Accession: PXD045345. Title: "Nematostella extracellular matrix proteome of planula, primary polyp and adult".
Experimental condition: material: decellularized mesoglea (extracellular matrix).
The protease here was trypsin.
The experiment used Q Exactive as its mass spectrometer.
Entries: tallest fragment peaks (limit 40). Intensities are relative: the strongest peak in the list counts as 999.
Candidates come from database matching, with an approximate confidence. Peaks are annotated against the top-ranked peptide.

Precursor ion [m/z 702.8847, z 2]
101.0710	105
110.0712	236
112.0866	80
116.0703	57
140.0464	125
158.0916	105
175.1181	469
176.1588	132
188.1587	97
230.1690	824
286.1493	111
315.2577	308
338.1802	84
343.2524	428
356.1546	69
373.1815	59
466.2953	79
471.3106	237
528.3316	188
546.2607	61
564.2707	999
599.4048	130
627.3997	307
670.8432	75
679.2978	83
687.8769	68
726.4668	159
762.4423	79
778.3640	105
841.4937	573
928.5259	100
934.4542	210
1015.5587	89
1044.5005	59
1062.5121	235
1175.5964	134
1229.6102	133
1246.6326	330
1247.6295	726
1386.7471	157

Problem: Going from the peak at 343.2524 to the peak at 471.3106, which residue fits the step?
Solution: For a gap of 128.0582, the match is glutamine (Q), with residue mass 128.0586.

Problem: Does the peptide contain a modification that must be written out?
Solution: Modified: yes (a TMT 6/10/11-plex tag on the N-terminus).

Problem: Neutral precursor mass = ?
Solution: 1403.755 Da, the result of (m/z minus 1.00728) times 2.

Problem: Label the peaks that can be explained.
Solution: 101.07 is immonium Q; 112.09 is immonium R-NH3; 158.09 is y_1-NH3; 175.12 is y_1; 230.17 is tag ion; 286.15 is y_2-NH3; 315.26 is a_1; 343.25 is b_1; 373.18 is y_3-NH3; 471.31 is b_2; 528.33 is b_3; 546.26 is y_5-H2O; 564.27 is y_5; 599.40 is a_4; 627.40 is b_4; 679.30 is y_6; 726.47 is b_5; 778.36 is y_7; 841.49 is b_6; 928.53 is b_7; 934.45 is y_9; 1015.56 is b_8; 1044.50 is y_10-H2O; 1062.51 is y_10

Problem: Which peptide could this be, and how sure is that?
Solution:
1. [TMT6plex]-LQGVVDSSSQR | 99%

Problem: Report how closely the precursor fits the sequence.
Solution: -1.6 ppm, based on a calculated m/z of 702.8858.

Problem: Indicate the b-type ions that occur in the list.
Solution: b1, b2, b3, b4, b5, b6, b7 and b8.

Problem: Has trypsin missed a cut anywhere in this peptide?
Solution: Missed sites: 0.

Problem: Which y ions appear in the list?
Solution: y1, y5, y6, y7, y9 and y10.